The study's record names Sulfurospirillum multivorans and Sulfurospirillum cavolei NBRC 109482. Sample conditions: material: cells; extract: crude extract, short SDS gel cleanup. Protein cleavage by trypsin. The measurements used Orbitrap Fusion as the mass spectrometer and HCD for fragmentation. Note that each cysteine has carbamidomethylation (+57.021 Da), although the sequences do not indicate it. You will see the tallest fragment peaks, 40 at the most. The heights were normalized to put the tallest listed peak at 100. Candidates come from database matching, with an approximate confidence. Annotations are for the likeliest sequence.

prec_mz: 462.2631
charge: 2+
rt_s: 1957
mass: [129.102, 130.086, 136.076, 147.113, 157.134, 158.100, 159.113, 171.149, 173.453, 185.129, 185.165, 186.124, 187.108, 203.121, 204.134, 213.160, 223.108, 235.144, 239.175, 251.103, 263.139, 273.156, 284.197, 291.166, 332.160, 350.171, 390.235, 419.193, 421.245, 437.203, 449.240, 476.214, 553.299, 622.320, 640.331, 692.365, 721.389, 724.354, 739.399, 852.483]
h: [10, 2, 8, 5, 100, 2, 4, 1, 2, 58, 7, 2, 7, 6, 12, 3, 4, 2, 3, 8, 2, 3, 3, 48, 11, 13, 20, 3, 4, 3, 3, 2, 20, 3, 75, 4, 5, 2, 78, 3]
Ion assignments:
y(1)+ 147.113
y(2)+ 204.134
y(3)+ 291.166
y(4)+ 390.235
y(5)+ 553.299
y(6)+ 640.331
y(7)+ 739.399
y(8)+ 852.483
b(2)+ 185.129
b(3)+ 284.197
y(1)-H2O+ 129.102
y(1)-NH3+ 130.086
y(2)-H2O+ 186.124
y(2)-NH3+ 187.108
y(3)-H2O+ 273.156
y(6)-H2O+ 622.320
y(7)-H2O+ 721.389
a(2)+ 157.134
internal LV-CO 185.165
internal LV 213.160
internal SY-CO 223.108
internal YV-CO 235.144
internal SY 251.103
internal YV 263.139
internal VSY-H2O 332.160
internal VSY 350.171
internal SYVS 437.203
internal VSYV 449.240
Imm-Y 136.076
Top hit: ALVSYVSGK
Estimated confidence: 0.99
Modified residues: none | Chemical formula: C42H70N10O13 | Theoretical neutral mass: 922.5124 Da | Precursor mass error: -0.8 ppm | Intensity explained: 94% | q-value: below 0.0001 | Taxon: Sulfurospirillum multivorans | Precursor neutral mass: 922.512 Da